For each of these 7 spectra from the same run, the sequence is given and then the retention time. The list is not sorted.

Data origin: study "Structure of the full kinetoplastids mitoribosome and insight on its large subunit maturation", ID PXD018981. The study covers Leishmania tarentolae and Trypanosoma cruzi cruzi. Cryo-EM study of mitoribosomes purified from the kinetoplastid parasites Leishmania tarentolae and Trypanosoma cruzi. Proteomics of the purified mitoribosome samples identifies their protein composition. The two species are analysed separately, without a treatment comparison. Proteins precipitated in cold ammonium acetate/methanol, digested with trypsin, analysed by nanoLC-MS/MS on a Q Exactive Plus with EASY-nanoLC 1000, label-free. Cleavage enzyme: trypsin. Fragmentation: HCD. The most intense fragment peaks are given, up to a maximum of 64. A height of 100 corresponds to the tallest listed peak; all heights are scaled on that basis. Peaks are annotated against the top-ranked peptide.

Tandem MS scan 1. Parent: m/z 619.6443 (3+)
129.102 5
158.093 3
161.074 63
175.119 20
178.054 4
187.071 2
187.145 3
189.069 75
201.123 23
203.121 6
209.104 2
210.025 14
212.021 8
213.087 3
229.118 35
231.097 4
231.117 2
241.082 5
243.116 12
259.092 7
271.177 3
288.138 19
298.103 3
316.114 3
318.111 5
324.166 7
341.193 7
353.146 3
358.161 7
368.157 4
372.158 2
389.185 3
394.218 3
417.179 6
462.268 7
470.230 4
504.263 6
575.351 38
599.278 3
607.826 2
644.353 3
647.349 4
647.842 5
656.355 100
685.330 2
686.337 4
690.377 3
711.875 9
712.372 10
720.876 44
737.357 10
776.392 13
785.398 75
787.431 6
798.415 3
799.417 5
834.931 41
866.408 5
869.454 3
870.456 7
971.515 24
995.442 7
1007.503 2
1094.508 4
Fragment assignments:
175.119 y1
462.268 y4
575.351 y5
690.377 y6
787.431 y7
394.218 y7++
971.515 y9
607.826 y11++
656.355 y12++
720.876 y13++
785.398 y14++
834.931 y15++
189.069 b2
288.138 b3
417.179 b4
158.093 y1-NH3
271.177 y2-NH3
647.349 y12-H2O++
647.842 y12-NH3++
711.875 y13-H2O++
776.392 y14-H2O++
161.074 a2
389.185 a4
201.123 internal-LS
203.121 internal-MV-CO
213.087 internal-PD
229.118 internal-VE
231.117 internal-MV
241.082 internal-EE-H2O
259.092 internal-EE
341.193 internal-PSR
358.161 internal-VEE
712.372 y13-H2O++ 13C
Best candidate: GMVEEPSRPSPDLSSLR (99%)
Looks chimeric with: TEHALFEFSR [z=2] - b2 231.097, b3 368.157, y5 685.330, y6 798.415, y7 869.454
RT: 86.8 min

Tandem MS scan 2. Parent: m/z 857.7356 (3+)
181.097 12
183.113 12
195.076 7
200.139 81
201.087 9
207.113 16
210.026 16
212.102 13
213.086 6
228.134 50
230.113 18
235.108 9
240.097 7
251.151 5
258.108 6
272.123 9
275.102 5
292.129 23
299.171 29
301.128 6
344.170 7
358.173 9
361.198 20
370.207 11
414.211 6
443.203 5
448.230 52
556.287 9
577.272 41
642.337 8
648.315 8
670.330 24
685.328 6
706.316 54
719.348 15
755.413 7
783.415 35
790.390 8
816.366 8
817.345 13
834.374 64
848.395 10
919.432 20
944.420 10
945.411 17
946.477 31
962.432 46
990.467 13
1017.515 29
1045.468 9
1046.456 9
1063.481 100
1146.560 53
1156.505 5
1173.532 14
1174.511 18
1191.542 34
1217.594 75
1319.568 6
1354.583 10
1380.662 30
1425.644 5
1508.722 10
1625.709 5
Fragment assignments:
361.198 y2
448.230 y3
577.272 y4
706.316 y5
834.374 y6
962.432 y7
1063.481 y8
1191.542 y9
1425.644 y11
1625.709 y13
228.134 b2
299.171 b3
370.207 b4
670.330 b6
783.415 b7
946.477 b8
1017.515 b9
1146.560 b10
1217.594 b11
1380.662 b12
1508.722 b13
344.170 y2-NH3
816.366 y6-H2O
817.345 y6-NH3
944.420 y7-H2O
945.411 y7-NH3
1045.468 y8-H2O
1046.456 y8-NH3
1173.532 y9-H2O
1174.511 y9-NH3
200.139 a2
642.337 a6
201.087 internal-AE
207.113 internal-AY-CO
212.102 internal-QT-H2O
230.113 internal-QT
235.108 internal-AY
240.097 internal-QE-H2O
251.151 internal-HL
258.108 internal-QE
272.123 internal-AEA
292.129 internal-YQ
301.128 internal-YH
358.173 internal-QTQ
414.211 internal-YHL
443.203 internal-AAYH
Best candidate: NLAAYHLYAEAYQTQQEESWR (99%)
RT: 124.0 min

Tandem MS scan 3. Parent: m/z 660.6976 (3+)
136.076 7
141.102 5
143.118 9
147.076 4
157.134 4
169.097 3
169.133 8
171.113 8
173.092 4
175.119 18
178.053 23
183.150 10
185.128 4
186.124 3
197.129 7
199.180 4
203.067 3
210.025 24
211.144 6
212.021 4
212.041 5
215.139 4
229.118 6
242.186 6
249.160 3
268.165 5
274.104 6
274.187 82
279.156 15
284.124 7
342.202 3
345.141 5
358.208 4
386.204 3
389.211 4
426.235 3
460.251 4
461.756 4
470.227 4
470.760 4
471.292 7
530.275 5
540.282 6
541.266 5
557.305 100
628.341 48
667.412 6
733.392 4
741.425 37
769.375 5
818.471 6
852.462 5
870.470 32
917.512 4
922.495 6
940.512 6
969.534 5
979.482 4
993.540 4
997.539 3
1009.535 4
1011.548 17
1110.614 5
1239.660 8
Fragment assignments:
175.119 y1
274.187 y2
389.211 y3
460.251 y4
557.305 y5
279.156 y5++
628.341 y6
741.425 y7
870.470 y8
969.534 y9
242.186 b2
471.292 b5
667.412 b7
940.512 b10
470.760 b10++
1011.548 b11
1110.614 b12
1239.660 b13
540.282 y5-NH3
852.462 y8-H2O
922.495 b10-H2O
461.756 b10-H2O++
993.540 b11-H2O
141.102 internal-AP-CO
143.118 internal-VA-CO
157.134 internal-LA-CO
169.097 internal-AP
169.133 internal-PV-CO
171.113 internal-VA
185.128 internal-LA
197.129 internal-PV
203.067 internal-SD
229.118 internal-VE
268.165 internal-PVA
274.104 internal-ASD
284.124 internal-PAD
342.202 internal-VEL
345.141 internal-ASDA
358.208 internal-KAGT
470.227 internal-PVASD
541.266 internal-PVASDA
Best candidate: LKAGTPVASDAVELAPADVR (99%)
RT: 90.9 min

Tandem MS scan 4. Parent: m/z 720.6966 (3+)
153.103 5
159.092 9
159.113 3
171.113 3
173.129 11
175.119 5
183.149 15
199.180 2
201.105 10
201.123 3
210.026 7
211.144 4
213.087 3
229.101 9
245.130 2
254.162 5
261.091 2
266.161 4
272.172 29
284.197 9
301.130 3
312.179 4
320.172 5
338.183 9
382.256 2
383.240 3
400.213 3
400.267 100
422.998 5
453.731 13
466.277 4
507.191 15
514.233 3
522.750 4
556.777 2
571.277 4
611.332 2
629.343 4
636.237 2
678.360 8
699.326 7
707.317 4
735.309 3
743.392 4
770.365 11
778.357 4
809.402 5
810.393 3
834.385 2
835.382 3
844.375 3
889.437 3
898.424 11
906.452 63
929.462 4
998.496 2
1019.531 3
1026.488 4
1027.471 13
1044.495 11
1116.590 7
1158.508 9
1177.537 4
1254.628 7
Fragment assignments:
400.267 y3
678.360 y5
809.402 y6
906.452 y7
453.731 y7++
1019.531 y8
1116.590 y9
201.123 b2
338.183 b3
466.277 b4
629.343 b5
743.392 b6
929.462 b7
1044.495 b8
522.750 b8++
571.277 b9++
1254.628 b10
382.256 y3-H2O
383.240 y3-NH3
320.172 b3-H2O
611.332 b5-H2O
1026.488 b8-H2O
1027.471 b8-NH3
514.233 b8-NH3++
173.129 a2
183.149 internal-PL-CO
201.105 internal-PM-CO
211.144 internal-PL
213.087 internal-DP
229.101 internal-PM
254.162 internal-PR
266.161 internal-HK
301.130 internal-NW
507.191 internal-PMYD
159.092 imm W
Best candidate: SLHKYNWDPLPMYDPRK (99%)
RT: 104.8 min

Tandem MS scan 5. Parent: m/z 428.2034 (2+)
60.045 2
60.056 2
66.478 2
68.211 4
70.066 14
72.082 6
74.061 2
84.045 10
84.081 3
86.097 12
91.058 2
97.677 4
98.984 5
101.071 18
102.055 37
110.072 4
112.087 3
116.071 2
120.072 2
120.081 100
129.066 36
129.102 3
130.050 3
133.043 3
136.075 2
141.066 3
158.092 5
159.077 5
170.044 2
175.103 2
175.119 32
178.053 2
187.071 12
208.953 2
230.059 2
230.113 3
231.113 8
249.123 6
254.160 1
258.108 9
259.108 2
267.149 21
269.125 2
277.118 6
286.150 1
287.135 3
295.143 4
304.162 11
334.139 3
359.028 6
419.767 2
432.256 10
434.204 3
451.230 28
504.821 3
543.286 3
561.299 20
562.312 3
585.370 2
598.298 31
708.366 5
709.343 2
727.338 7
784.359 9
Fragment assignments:
175.119 y1
304.162 y2
451.230 y3
598.298 y4
727.338 y5
784.359 y6
129.066 b2
258.108 b3
158.092 y1-NH3
286.150 y2-H2O
287.135 y2-NH3
434.204 y3-NH3
101.071 a2
230.113 a3
159.077 internal-GE-CO
187.071 internal-GE
249.123 internal-EF-CO
259.108 internal-EF-H2O
267.149 internal-FF-CO
277.118 internal-EF
295.143 internal-FF
334.139 internal-GEF
84.045 imm E-H2O
102.055 imm E
112.087 imm R-NH3
120.081 imm F
Best candidate: AGEFFER (99%)
RT: 66.0 min

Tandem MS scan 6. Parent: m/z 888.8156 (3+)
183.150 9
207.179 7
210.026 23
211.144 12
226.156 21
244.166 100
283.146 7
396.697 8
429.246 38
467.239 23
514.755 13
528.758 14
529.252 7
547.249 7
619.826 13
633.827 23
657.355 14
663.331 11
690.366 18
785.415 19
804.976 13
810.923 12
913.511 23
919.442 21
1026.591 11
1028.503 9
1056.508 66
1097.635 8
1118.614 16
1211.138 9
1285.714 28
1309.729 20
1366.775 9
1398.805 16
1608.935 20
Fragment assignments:
244.166 y2
429.246 y4
657.355 y6
785.415 y7
913.511 y8
1026.591 y9
1097.635 y10
1285.714 y12
1398.805 y13
1608.935 y15
804.976 y15++
663.331 b5
919.442 b7
1056.508 b8
528.758 b8++
633.827 b10++
690.366 b11++
1118.614 b19++
1211.138 b21++
226.156 y2-H2O
810.923 b14-H2O++
183.150 internal-PL-CO
211.144 internal-PL
Best candidate: VMRFEQQHPLLSTALKQLDGQPK (99%)
RT: 122.2 min

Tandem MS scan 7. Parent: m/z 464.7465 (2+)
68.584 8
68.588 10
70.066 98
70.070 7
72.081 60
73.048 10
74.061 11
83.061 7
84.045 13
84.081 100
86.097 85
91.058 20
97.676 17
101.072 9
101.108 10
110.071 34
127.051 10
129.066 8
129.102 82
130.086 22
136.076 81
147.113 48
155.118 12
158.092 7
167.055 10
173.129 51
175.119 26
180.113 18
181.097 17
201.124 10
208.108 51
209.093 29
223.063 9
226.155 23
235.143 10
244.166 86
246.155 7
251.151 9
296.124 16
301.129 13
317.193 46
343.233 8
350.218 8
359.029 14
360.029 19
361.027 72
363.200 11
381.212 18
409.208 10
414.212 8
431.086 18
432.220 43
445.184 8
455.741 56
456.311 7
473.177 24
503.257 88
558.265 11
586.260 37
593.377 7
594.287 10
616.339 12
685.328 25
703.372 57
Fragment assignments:
175.119 y1
246.155 y2
317.193 y3
432.220 y4
503.257 y5
616.339 y6
703.372 y7
158.092 y1-NH3
414.212 y4-H2O
208.108 b2-H2O
209.093 b2-NH3
296.124 b3-NH3
409.208 b4-NH3
594.287 b6-H2O
101.072 a1
455.741 precursor-H2O++
70.066 imm P
84.045 imm Q-NH3
86.097 imm L/I
Best candidate: QPSLADAAR (99%)
RT: 46.3 min